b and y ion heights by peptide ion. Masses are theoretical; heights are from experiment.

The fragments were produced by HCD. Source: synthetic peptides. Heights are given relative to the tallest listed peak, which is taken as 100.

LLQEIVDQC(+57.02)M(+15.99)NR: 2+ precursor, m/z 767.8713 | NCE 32
{938.382, 100} [y7]
{839.313, 91} [y6]
{484.277, 61} [b4]
{1051.466, 42} [y8]
{724.286, 40} [y5]
{1180.509, 38} [y9]
{355.234, 34} [b3]
{227.175, 26} [b2]
{596.228, 20} [y4]
{175.119, 18} [y1]
{597.361, 13} [b5]
{1308.567, 12} [y10]
{289.162, 10} [y2]
{436.197, 7} [y3]
{469.695, 4} [y7^2+]
{1099.545, 2} [b9]

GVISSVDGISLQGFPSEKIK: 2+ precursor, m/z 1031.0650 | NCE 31
{701.419, 100} [y6]
{1233.684, 83} [y11]
{905.509, 54} [y8]
{1403.789, 35} [y13]
{270.181, 30} [b3]
{1518.816, 28} [y14]
{1033.568, 26} [y9]
{896.478, 24} [y17^2+]
{1146.652, 20} [y10]
{357.213, 17} [b4]
{848.488, 13} [y7]
{147.113, 11} [y1]
{388.292, 11} [y3]
{715.362, 11} [b8]
{953.020, 11} [y18^2+]
{1346.768, 11} [y12]
{444.245, 9} [b5]
{157.097, 7} [b2]
{260.197, 7} [y2]
{658.341, 7} [b7]
{828.446, 7} [b9]
{604.366, 4} [y5]
{852.962, 4} [y16^2+]

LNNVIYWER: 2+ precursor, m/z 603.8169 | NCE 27
{766.388, 100} [y5]
{653.304, 55} [y4]
{979.500, 43} [y7]
{228.134, 31} [b2]
{342.177, 30} [b3]
{865.457, 23} [y6]
{441.246, 19} [b4]
{490.241, 14} [y3]
{1093.542, 11} [y8]
{175.119, 5} [y1]
{304.162, 5} [y2]
{554.330, 3} [b5]
{547.275, 1} [y8^2+]

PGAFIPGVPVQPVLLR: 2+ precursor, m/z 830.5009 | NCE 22
{1174.731, 100} [y11]
{486.271, 90} [b5]
{921.588, 33} [y8]
{373.187, 23} [b4]
{739.414, 23} [b8]
{226.119, 5} [b3]
{587.869, 4} [y11^2+]
{644.411, 4} [y12^2+]
{583.324, 3} [b6]
{597.408, 3} [y5]
{1077.678, 3} [y10]
{1287.815, 3} [y12]
{1063.594, 2} [b11]

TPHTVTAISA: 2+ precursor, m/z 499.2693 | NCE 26
{177.087, 100} [y2]
{708.367, 59} [b7]
{821.452, 57} [b8]
{454.745, 10} [b9^2+]
{536.283, 8} [b5]
{637.330, 6} [b6]
{290.171, 4} [y3]
{354.687, 4} [b7^2+]
{411.229, 4} [b8^2+]
{336.167, 3} [b3]
{908.484, 3} [b9]
{437.214, 2} [b4]

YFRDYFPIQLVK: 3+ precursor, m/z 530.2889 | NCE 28
{697.461, 100} [y6]
{349.234, 70} [y6^2+]
{745.330, 43} [b5]
{892.399, 42} [b6]
{487.324, 18} [y4]
{600.408, 17} [y5]
{582.267, 10} [b4]
{495.229, 9} [b7^2+]
{147.113, 7} [y1]
{713.398, 5} [y11^2+]
{246.181, 4} [y2]
{359.265, 4} [y3]
{373.169, 4} [b5^2+]
{422.768, 4} [y7^2+]
{639.864, 4} [y10^2+]
{446.703, 3} [b6^2+]
{291.637, 2} [b4^2+]
{615.801, 2} [b9^2+]
{844.529, 2} [y7]
{244.166, 1} [y4^2+]
{311.139, 1} [b2]
{467.240, 1} [b3]

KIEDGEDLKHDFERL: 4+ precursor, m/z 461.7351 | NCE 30
{353.198, 100} [y8^3+]
{586.807, 88} [y9^2+]
{472.751, 54} [y7^2+]
{408.704, 46} [y6^2+]
{417.246, 39} [y3]
{391.540, 33} [y9^3+]
{453.561, 32} [y11^3+]
{132.102, 30} [y1]
{564.314, 28} [y4]
{737.352, 28} [y12^2+]
{486.256, 26} [b4]
{543.277, 26} [b5]
{529.293, 25} [y8^2+]
{679.341, 23} [y5]
{816.400, 23} [y6]
{371.229, 18} [b3]
{801.873, 18} [y13^2+]
{572.613, 16} [y14^3+]
{679.839, 16} [y11^2+]
{242.186, 14} [b2]
{787.347, 12} [b7]
{288.203, 11} [y2]
{427.542, 11} [b11^3+]
{534.918, 11} [y13^3+]
{491.904, 9} [y12^3+]
{651.328, 9} [y10^2+]
{282.661, 7} [y4^2+]
{315.503, 7} [y7^3+]
{672.320, 7} [b6]
{340.174, 5} [y5^2+]
{434.554, 5} [y10^3+]
{640.810, 5} [b11^2+]
{389.200, 4} [b10^3+]
{583.296, 4} [b10^2+]
{944.495, 2} [y7]